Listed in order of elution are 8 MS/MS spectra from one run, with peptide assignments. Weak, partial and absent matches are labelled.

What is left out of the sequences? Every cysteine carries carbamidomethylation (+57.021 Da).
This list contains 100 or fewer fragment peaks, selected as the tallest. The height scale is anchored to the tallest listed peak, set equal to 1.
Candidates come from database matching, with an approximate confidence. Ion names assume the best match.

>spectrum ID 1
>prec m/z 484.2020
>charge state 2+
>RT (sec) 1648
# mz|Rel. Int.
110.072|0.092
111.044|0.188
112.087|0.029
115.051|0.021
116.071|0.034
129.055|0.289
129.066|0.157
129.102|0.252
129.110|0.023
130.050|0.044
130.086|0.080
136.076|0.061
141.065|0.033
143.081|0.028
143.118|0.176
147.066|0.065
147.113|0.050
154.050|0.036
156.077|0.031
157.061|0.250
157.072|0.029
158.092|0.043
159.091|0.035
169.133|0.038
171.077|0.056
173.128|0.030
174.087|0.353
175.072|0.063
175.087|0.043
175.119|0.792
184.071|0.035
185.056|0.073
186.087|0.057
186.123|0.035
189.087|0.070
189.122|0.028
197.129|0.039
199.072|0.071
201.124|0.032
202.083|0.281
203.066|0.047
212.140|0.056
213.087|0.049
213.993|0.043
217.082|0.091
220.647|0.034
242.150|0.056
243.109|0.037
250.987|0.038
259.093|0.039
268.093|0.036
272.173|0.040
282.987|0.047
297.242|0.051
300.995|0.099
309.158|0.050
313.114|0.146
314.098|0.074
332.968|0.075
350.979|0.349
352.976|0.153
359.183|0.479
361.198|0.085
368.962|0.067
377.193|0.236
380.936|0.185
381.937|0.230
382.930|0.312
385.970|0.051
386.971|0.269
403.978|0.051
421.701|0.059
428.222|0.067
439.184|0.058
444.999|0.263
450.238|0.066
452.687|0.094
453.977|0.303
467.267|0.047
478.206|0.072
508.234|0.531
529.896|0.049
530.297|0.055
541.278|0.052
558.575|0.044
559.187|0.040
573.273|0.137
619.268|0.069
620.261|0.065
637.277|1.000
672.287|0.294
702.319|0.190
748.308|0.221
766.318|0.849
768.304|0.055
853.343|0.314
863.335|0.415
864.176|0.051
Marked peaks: 112.087 [Imm-R-17]; 158.092 [y1-17]; 159.091 [Imm-W]; 174.087 [a2]; 175.119 [y1]; 184.071 [b2-18]; 185.056 [b2-17]; 202.083 [b2]; 313.114 [b3-18]; 314.098 [b3-17]; 361.198 [y2]; 508.234 [y3]; 619.268 [y4-18]; 637.277 [y4]; 702.319 [y5-64]; 748.308 [y5-18]; 766.318 [y5]
Peptide call: NSEEM(ox)WR, firm
Modifications: oxidation on M5; Mass error: +3.0 ppm; Explained intensity: 36%; Species: Homo sapiens

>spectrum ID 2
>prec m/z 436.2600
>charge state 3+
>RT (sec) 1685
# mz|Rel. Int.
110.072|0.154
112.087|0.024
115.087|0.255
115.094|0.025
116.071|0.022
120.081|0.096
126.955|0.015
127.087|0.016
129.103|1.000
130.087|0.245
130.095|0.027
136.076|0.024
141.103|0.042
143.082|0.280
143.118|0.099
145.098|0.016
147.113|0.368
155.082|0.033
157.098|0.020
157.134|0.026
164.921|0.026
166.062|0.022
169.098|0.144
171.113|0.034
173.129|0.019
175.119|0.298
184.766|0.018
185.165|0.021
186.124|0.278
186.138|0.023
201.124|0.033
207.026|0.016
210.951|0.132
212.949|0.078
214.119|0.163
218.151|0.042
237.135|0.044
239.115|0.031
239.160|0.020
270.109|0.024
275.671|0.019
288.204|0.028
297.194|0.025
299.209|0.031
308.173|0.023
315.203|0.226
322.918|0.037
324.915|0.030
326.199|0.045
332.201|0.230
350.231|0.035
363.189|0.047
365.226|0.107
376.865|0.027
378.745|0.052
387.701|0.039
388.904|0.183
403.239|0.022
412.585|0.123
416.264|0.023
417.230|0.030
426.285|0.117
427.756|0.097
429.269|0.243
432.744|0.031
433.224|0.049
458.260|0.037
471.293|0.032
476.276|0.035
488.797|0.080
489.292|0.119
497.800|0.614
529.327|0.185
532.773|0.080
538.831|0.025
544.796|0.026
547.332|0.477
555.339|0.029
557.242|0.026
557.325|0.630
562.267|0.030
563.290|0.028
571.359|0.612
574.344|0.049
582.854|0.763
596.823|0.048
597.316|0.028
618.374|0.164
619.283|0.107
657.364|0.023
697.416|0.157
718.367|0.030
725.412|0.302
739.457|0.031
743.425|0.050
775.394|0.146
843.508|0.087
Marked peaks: 110.072 [Imm-H]; 112.087 [Imm-R-17]; 115.087 [a2]; 143.082 [b2]; 175.119 [y1]; 186.124 [a3]; 214.119 [b3]; 288.204 [y2]; 308.173 [int AVH]; 365.226 [y9(3+)]; 378.745 [y6(2+)]; 388.904 [y10(3+)]; 412.585 [y11(3+)]; 416.264 [y3]; 429.269 [y7(2+)]; 488.797 [y8-18(2+)]; 489.292 [y8-17(2+)]; 497.800 [y8(2+)]; 547.332 [y9(2+)]; 555.339 [y4-17]; 574.344 [y10-17(2+)]; 582.854 [y10(2+)]; 618.374 [y11(2+)]; 739.457 [y6-17]
Peptide call: AAAVHTAIRQLR, good
Modifications: none; Mass error: -3.7 ppm; Explained intensity: 41%; Species: Homo sapiens

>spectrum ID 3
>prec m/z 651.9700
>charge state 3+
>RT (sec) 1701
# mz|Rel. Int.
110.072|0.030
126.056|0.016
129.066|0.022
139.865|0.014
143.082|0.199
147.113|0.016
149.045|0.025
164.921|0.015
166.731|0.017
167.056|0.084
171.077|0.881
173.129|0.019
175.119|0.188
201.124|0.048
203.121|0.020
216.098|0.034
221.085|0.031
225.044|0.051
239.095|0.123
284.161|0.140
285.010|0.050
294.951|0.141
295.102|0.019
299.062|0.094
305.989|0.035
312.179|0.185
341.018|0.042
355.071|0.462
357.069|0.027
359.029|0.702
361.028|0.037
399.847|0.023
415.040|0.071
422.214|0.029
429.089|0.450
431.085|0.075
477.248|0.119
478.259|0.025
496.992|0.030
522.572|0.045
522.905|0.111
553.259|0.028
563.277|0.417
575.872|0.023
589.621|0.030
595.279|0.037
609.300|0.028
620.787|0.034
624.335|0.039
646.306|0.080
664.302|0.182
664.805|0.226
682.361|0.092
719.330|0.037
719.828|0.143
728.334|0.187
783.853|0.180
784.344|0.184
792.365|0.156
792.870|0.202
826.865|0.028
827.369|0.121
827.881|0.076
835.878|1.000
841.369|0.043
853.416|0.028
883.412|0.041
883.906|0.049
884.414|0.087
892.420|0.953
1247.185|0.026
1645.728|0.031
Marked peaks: 110.072 [Imm-H]; 143.082 [a1]; 171.077 [b1]; 173.129 [int LS-28]; 175.119 [y1]; 201.124 [int LS]; 216.098 [int SQ]; 284.161 [b2]; 312.179 [y2]; 477.248 [y7(2+)]; 563.277 [y9(2+)]; 595.279 [y15(3+)]; 609.300 [b5-18]; 620.787 [y10(2+)]; 664.302 [y11(2+)]; 664.805 [y11(2+) M+1]; 682.361 [y5]; 719.330 [y12-18(2+)]; 719.828 [y12-17(2+)]; 728.334 [y12(2+)]; 783.853 [y13-17(2+)]; 792.365 [y13(2+)]; 792.870 [y13(2+) M+1]; 826.865 [y14-18(2+)]; 827.369 [y14-17(2+)]; 835.878 [y14(2+)]; 883.412 [y15-18(2+)]; 883.906 [y15-17(2+)]; 884.414 [y15-17(2+) M+1]; 892.420 [y15(2+)]
Peptide call: (ac)-QLSQQSDGDRDLQEHR, good
Modifications: acetylation on the N-terminus; Mass error: -2.8 ppm; Explained intensity: 63%; Species: Homo sapiens

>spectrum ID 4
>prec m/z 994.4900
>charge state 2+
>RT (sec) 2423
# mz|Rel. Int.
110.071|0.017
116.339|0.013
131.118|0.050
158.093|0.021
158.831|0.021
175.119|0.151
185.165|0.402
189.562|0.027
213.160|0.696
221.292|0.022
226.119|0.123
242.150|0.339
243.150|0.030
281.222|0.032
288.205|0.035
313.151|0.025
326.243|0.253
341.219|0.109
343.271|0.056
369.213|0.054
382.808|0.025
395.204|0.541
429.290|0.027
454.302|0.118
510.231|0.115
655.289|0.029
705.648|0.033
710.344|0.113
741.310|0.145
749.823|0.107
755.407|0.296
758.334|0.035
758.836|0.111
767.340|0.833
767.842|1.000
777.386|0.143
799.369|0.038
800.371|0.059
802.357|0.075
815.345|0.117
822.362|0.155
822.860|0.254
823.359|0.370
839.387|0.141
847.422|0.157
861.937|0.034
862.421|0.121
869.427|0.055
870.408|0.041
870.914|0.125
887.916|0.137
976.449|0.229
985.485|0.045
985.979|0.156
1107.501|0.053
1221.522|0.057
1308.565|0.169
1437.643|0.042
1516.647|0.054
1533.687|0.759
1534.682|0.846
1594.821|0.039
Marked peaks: 110.071 [Imm-H]; 158.093 [y1-17]; 175.119 [y1]; 185.165 [a2]; 213.160 [b2]; 226.119 [int QP]; 242.150 [int LQ]; 313.151 [int PQS]; 326.243 [b3]; 341.219 [int VLQ]; 395.204 [y3]; 454.302 [b4]; 510.231 [y4]; 710.344 [y6]; 758.334 [y13-18(2+)]; 758.836 [y13-17(2+)]; 767.340 [y13(2+)]; 767.842 [y13(2+) M+1]; 822.362 [y7-17]; 822.860 [y14-17(2+)]; 823.359 [y14-17(2+) M+1]; 839.387 [y7]; 887.916 [y15(2+)]; 976.449 [y8]; 985.485 [parent-17(2+)]; 985.979 [parent-17(2+) M+1]; 1107.501 [y9]; 1221.522 [y10]; 1308.565 [y11]; 1516.647 [y13-17]; 1533.687 [y13]; 1534.682 [y13 M+1]
Peptide call: LVLQPQSNMHETVDGYR via the M+1 peak, good
Modifications: none; Explained intensity: 80%; Species: Homo sapiens

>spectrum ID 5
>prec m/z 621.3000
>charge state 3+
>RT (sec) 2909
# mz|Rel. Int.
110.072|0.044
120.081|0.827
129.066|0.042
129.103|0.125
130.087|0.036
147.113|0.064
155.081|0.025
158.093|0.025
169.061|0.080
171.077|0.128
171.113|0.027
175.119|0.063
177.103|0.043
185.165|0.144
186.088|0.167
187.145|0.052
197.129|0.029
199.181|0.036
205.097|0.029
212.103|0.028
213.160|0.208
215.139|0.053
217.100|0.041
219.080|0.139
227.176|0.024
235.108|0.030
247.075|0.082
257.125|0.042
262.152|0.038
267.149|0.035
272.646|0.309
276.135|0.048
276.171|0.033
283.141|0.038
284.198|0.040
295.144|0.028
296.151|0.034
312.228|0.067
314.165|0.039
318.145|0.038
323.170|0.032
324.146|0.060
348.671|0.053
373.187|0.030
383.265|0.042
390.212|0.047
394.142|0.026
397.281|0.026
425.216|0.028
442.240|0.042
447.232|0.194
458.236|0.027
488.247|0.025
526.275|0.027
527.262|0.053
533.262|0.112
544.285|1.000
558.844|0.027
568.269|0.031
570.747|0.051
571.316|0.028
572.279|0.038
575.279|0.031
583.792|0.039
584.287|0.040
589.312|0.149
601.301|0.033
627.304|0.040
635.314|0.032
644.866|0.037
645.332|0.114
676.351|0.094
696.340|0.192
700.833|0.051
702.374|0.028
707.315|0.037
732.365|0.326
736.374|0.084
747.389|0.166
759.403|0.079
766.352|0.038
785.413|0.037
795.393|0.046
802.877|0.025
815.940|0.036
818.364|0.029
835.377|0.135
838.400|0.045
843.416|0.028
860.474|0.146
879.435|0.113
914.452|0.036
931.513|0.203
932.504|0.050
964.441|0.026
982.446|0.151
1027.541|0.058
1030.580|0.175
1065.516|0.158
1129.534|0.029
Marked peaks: 110.072 [Imm-H]; 120.081 [Imm-F]; 129.066 [int AG]; 155.081 [int PG]; 158.093 [y1-17]; 175.119 [y1]; 177.103 [int GF-28]; 186.088 [int GGA]; 205.097 [int GF]; 212.103 [int PGG]; 217.100 [int FS-18]; 235.108 [int FS]; 262.152 [y2]; 267.149 [int FF-28]; 272.646 [y6(2+)]; 276.135 [int AGF]; 283.141 [int PGGA]; 295.144 [int FF]; 314.165 [y7-18(2+)]; 323.170 [y7(2+)]; 373.187 [y4-17]; 390.212 [y4]; 447.232 [y5]; 526.275 [y6-18]; 527.262 [y6-17]; 533.262 [y11-18(2+)]; 544.285 [y6]; 645.332 [y7]; 732.365 [y8]; 879.435 [y9]; 1065.516 [y11-18]
Peptide call: DHLRGQ(deam)AGFFSTPGGASR, fair or DHLRGQAGFFSTPGGASR via the M+1 peak, speculative
Species: Homo sapiens

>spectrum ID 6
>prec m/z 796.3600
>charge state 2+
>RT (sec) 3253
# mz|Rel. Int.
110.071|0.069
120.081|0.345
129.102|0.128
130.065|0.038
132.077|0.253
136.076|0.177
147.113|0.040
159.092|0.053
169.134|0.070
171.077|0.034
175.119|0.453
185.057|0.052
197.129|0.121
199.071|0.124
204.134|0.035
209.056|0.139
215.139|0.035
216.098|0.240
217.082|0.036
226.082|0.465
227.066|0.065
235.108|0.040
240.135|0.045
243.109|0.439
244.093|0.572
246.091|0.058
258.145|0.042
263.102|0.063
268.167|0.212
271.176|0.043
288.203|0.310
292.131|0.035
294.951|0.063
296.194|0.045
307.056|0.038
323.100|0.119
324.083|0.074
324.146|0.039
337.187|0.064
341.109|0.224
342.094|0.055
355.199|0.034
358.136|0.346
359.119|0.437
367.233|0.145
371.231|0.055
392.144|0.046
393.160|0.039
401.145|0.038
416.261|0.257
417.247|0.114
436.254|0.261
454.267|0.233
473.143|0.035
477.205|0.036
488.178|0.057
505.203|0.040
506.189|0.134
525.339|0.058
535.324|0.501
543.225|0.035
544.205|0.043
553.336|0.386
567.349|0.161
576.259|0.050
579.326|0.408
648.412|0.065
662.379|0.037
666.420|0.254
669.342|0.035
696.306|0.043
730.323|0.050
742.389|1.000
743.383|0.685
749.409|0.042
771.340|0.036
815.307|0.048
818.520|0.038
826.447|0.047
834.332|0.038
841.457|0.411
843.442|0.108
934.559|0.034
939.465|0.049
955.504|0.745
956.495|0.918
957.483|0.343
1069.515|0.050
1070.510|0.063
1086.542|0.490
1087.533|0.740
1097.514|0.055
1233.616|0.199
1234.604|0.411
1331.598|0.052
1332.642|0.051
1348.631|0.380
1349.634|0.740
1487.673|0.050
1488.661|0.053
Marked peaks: 120.081 [Imm-F]; 136.076 [Imm-Y]; 175.119 [y1]; 216.098 [a2]; 226.082 [b2-18]; 227.066 [b2-17]; 235.108 [int DF-28]; 244.093 [b2]; 246.091 [int MN]; 263.102 [int DF]; 271.176 [y2-17]; 288.203 [y2]; 292.131 [int YQ]; 341.109 [b3-18]; 342.094 [b3-17]; 359.119 [b3]; 393.160 [int FMN]; 416.261 [y3]; 488.178 [b4-18]; 506.189 [b4]; 579.326 [y4]; 742.389 [y5]; 841.457 [y6]; 955.504 [y7]; 1069.515 [y8-17]; 1070.510 [y8-17 M+1]; 1086.542 [y8]; 1233.616 [y9]; 1348.631 [y10]
Peptide call: N(deam)QDFMNVYYQIR, fair or NQ(deam)DFMNVYYQIR, speculative
Species: Homo sapiens

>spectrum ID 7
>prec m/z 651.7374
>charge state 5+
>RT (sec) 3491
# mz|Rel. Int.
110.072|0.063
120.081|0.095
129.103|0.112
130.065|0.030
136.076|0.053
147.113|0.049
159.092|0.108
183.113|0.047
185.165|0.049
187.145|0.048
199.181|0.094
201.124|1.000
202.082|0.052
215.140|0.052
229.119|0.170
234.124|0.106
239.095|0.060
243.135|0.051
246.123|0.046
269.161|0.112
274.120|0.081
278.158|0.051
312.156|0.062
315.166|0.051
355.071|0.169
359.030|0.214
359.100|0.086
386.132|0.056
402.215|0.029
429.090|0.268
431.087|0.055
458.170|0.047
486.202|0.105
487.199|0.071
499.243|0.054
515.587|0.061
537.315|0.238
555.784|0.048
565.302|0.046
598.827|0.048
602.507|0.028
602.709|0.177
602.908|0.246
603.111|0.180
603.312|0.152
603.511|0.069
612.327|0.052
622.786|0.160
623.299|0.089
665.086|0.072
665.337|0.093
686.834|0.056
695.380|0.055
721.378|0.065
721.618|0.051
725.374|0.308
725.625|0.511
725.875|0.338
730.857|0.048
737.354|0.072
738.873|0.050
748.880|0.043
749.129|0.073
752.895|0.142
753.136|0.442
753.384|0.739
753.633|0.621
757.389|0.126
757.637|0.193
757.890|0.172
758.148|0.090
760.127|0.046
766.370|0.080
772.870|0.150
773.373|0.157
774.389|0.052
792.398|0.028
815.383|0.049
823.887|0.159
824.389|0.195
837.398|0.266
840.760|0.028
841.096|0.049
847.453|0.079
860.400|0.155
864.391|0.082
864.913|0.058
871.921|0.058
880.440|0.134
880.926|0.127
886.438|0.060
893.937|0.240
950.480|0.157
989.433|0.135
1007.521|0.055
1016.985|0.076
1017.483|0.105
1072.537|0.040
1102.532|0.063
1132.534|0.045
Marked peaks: 110.072 [Imm-H]; 136.076 [Imm-Y]; 159.092 [Imm-W]; 201.124 [a2]; 229.119 [b2]; 515.587 [y12(3+)]; 622.786 [y9(2+)]; 686.834 [y10(2+)]; 725.875 [b13-18(2+)]; 737.354 [y11(2+)]; 757.389 [y18(3+)]; 772.870 [y12(2+)]; 773.373 [y12(2+) M+1]; 837.398 [y13(2+)]; 840.760 [y20(3+)]; 841.096 [y20(3+) M+1]; 847.453 [b15-17(2+)]; 886.438 [y21(3+)]; 893.937 [y14(2+)]; 950.480 [y15(2+)]
Peptide call: DIQGALHSYKEIIIEATKHRNSEEMWR, good
Modifications: none; Mass error: +6.3 ppm; Explained intensity: 27%; Species: Homo sapiens

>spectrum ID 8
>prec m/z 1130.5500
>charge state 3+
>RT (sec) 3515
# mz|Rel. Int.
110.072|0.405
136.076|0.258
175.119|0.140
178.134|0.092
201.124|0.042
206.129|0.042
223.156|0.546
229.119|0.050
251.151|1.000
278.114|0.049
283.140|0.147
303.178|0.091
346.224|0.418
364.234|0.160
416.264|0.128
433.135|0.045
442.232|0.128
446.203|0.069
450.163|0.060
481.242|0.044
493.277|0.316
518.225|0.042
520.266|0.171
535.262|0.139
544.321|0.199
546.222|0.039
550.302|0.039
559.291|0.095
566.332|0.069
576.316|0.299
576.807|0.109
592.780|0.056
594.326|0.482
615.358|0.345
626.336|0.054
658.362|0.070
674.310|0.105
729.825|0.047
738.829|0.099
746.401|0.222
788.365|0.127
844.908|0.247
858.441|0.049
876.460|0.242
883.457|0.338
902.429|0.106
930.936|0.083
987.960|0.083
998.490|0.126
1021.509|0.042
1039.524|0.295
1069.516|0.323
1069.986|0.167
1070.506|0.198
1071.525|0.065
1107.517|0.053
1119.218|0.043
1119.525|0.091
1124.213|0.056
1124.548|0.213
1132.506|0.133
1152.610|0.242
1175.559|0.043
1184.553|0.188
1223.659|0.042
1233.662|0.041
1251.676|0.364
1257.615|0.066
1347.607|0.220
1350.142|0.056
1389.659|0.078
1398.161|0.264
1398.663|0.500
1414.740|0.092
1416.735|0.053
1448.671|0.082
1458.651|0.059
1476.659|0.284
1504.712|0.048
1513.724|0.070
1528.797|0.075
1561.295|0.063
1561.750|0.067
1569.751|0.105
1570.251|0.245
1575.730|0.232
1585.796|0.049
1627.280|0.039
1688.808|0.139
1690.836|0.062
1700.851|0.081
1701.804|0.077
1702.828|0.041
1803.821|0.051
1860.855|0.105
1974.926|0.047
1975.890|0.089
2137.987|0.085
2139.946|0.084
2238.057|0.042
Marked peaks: 110.072 [Imm-H]; 136.076 [Imm-Y]; 175.119 [y1]; 201.124 [int DL-28]; 223.156 [a2]; 229.119 [int DL]; 251.151 [b2]; 278.114 [int YN]; 283.140 [int PGQ]; 303.178 [y2]; 346.224 [b3-18]; 364.234 [b3]; 416.264 [y3]; 442.232 [y7(2+)]; 446.203 [int PGQY]; 450.163 [int YNGD]; 493.277 [b4]; 520.266 [b9(2+)]; 535.262 [y9(2+)]; 544.321 [y4]; 559.291 [int PGQYL]; 566.332 [a5]; 576.316 [b5-18]; 576.807 [b10(2+)]; 592.780 [y10(2+)]; 594.326 [b5]; 615.358 [y5]; 626.336 [b11(2+)]; 658.362 [int PGQYLV]; 674.310 [y11(2+)]; 729.825 [y12-18(2+)]; 738.829 [y12(2+)]; 746.401 [y6]; 788.365 [y13(2+)]; 844.908 [y14(2+)]; 858.441 [b8-18]; 876.460 [b8]; 883.457 [y7]; 902.429 [y15(2+)]; 930.936 [y16(2+)]; 987.960 [y17(2+)]; 998.490 [y8]; 1021.509 [b18(2+)]; 1039.524 [b9]; 1069.516 [y9]; 1124.213 [parent-18(3+)]; 1124.548 [parent-17(3+)]; 1152.610 [b10]; 1175.559 [y20(2+)]; 1184.553 [y10]; 1233.662 [b11-18]; 1251.676 [b11]; 1347.607 [y11]; 1389.659 [y24-17(2+)]; 1398.161 [y24(2+)]; 1398.663 [y24(2+) M+1]; 1414.740 [b12]; 1448.671 [y25(2+)]; 1458.651 [y12-18]; 1476.659 [y12]; 1504.712 [y26-17(2+)]; 1528.797 [b13]; 1569.751 [y27(2+)]; 1570.251 [y27(2+) M+1]; 1575.730 [y13]; 1585.796 [b14]; 1688.808 [y14]; 1700.851 [b15]; 1803.821 [y15]; 1860.855 [y16]; 1974.926 [y17]; 2137.987 [y18]
Peptide call: HLLETPGQYLVYNGDLVEYDADHMAQLQR via the M+1 peak, good or HLLETPGQYLVYN(deam)GDLVEYDADHMAQLQR, speculative
Modifications: none; Explained intensity: 87%; Species: Homo sapiens

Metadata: Taxon: Homo sapiens. Digest: trypsin. Fragmentation was carried out by HCD.